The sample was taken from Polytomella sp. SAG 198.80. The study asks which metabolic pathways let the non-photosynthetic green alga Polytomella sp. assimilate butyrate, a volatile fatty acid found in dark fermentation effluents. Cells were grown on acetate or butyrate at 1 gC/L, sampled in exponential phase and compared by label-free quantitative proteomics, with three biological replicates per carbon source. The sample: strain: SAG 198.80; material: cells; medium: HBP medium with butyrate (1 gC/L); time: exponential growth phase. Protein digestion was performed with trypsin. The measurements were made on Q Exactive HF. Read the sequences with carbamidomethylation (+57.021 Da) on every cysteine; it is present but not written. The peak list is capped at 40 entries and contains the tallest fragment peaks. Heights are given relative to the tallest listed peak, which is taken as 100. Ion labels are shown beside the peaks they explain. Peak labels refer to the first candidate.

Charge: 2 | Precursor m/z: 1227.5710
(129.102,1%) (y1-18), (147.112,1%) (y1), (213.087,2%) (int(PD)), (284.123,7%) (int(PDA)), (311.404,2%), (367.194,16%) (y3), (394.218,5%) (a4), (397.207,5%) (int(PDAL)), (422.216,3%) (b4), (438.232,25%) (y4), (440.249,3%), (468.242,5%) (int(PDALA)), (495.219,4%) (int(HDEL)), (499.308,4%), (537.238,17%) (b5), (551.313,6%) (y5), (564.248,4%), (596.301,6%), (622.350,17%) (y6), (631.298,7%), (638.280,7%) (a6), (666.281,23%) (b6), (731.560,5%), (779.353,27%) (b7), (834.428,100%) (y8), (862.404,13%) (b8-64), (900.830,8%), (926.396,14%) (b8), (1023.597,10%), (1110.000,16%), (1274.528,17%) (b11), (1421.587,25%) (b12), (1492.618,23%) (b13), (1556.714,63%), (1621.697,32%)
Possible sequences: {"VANHDELM(ox)SNFFAQPDALAYGK": "99%"}
PTMs: oxidation on M8; Error: -1.9 ppm; Matched intensity: 69%; Backbone bonds with an ion: 14 of 21; Observed mass: 2453.127 Da